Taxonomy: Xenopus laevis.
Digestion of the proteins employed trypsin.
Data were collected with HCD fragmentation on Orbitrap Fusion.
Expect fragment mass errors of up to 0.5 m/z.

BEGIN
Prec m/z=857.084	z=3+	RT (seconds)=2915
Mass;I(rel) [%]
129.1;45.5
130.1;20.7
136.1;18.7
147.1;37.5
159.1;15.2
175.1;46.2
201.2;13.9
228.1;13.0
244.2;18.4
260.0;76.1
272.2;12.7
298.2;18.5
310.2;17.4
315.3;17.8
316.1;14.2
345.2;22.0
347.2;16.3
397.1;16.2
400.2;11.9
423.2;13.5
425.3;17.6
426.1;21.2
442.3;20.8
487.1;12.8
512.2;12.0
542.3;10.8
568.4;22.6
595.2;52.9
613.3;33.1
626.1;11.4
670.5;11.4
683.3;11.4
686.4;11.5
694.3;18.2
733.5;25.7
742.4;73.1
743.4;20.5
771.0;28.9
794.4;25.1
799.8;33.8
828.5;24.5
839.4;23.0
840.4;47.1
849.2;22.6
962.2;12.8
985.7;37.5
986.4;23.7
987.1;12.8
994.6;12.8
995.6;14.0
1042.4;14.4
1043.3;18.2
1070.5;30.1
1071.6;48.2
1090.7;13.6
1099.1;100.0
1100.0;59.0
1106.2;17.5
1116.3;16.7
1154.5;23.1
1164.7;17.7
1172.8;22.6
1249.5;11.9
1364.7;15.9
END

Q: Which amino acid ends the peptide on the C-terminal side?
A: That is lysine (K).

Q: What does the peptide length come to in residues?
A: Its length is 23 residues.

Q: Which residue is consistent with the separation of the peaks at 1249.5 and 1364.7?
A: Gap: 115.2 | Match: aspartate (D) | Residue mass: 115.0

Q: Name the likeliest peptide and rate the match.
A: SGDIGGLWQYKDNPEDGRASIYK
Conf.: 0.99

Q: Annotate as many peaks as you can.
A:
147.1 → y1+ +K
310.2 → y2+ +Y
423.2 → y3+ +I
794.4 → y7+
568.4 → y10++ +PED
1249.5 → y11+ +N
1364.7 → y12+ +D
683.3 → y12++
828.5 → y14++ +YK
985.7 → y16++ +WQ
1042.4 → y17++ +L
1070.5 → y18++ +G
1099.1 → y19++ +G
771.0 → y20+++ +I
260.0 → b3+ +SGD
487.1 → b6+ +IGG
129.1 → y1-H2O+
136.1 → imm Y
159.1 → imm W

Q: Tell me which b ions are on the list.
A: b3 and b6.

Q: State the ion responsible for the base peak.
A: m/z 1099.1 represents y19++, namely the last 19 residues (GGLWQYKDNPEDGRASIYK), charge 2+.

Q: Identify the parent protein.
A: Flavin-containing monooxygenase (fmo5.L, Q6AX90), residues 34 to 56; it is shared, with other genes numbering 1.

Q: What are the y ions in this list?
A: y1, y2, y3, y7, y10, y11, y12, y14, y16, y17, y18, y19 and y20.